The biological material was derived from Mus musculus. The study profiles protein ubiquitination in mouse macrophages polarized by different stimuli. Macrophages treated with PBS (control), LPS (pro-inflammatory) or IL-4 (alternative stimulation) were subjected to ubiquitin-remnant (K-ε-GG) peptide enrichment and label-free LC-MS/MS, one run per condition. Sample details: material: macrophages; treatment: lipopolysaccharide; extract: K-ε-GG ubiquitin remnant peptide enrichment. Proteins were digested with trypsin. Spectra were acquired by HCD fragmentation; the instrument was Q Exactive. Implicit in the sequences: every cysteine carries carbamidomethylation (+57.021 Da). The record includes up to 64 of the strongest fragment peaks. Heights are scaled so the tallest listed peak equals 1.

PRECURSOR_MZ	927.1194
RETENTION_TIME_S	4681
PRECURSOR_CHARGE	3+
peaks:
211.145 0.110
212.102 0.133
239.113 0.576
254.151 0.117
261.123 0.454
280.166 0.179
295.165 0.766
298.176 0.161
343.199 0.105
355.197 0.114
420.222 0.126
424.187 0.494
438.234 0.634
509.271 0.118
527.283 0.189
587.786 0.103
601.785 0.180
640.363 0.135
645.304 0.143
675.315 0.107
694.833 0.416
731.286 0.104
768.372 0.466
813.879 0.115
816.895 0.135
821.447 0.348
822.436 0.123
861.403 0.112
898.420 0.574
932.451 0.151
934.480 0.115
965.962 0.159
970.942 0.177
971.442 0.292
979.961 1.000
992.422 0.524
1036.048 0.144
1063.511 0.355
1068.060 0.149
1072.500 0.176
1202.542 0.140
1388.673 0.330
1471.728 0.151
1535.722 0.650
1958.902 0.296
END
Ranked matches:
* THSYNK(gg)M(ox)PLSVFPYYPSLGTALY | good
Calculated monoisotopic mass: 2778.3363 Da
Explained intensity: 74%
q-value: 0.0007
Taxon: Mus musculus
Precursor neutral mass: 2778.336 Da
Specificity: one end was not made by the enzyme
Marked peaks: internal PL = 211.145 | b2 = 239.113 | internal PY = 261.123 | internal PLS-H2O = 280.166 | y2 = 295.165 | internal PLS = 298.176 | internal LGTA = 343.199 | internal PSLG = 355.197 | internal PYY = 424.187 | internal PSLGTA = 527.283 | b9^2 = 601.785 | b10^2 = 645.304 | b11^2 = 694.833 | b12^2 = 768.372 | b13^2 = 816.895 | y8 = 821.447 | b14^2 = 898.420 | b15-H2O^2 = 970.942 | b15-NH3^2 = 971.442 | b15^2 = 979.961 | b7 = 992.422 | b9 = 1202.542 | b11 = 1388.673 | b12-CH4SO = 1471.728 | b12 = 1535.722 | b15 = 1958.902